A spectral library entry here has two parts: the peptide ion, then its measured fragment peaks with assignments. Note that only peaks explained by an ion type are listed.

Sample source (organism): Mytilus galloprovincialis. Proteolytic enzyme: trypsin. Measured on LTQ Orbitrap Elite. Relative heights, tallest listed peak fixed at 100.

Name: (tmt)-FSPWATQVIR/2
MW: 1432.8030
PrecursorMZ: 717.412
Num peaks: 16
120.081 16 Imm-F
159.091 20 Imm-W
175.119 44 y1
230.170 100 intact tag
271.175 14 y2-NH3
288.203 13 y2
349.243 18 a1
355.176 14 internal-PWA
377.237 26 b1
436.277 12 a2
464.271 41 b2
719.411 19 a4
747.403 39 b4
818.441 32 b5
970.545 31 y8
1057.577 29 y9
Certainty: 0.99